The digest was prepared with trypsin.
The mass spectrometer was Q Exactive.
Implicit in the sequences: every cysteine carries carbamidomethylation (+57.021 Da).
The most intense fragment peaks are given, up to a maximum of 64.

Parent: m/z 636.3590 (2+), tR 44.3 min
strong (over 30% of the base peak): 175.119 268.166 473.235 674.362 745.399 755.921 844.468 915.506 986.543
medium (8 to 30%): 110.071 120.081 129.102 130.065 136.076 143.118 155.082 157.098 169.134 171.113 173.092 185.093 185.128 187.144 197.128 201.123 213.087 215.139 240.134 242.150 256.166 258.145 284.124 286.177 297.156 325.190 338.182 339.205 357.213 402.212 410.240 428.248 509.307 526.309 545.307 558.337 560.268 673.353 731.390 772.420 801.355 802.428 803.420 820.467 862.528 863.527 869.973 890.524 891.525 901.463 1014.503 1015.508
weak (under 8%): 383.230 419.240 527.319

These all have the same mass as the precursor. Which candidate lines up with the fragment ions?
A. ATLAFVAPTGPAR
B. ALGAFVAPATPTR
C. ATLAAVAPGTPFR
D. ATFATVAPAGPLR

Option C, ATLAAVAPGTPFR.

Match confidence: near certain, 99%
What each peak is: 120.08 [imm F], 143.12 [internal AV-CO], 155.08 [b2-H2O], 171.11 [internal AV], 173.09 [b2], 175.12 [y1], 185.13 [internal LA], 187.14 [internal TL-CO], 197.13 [internal TL-H2O], 215.14 [internal TL], 242.15 [internal AAV], 256.17 [internal LAA], 268.17 [b3-H2O], 286.18 [b3], 325.19 [internal VAPG], 339.21 [b4-H2O], 357.21 [b4], 402.21 [y3-NH3], 410.24 [b5-H2O], 419.24 [y3], 428.25 [b5], 509.31 [b6-H2O], 527.32 [b6], 674.36 [y6], 745.40 [y7], 844.47 [y8], 915.51 [y9], 986.54 [y10]
Apparently also in the isolation window: GVTIEVLSPGDGK, charge 2, m/z 636.35; its peaks: 157.10 [b2], 258.15 [b3], 473.24 [y5], 560.27 [y6], 673.35 [y7], 772.42 [y8], 901.46 [y9]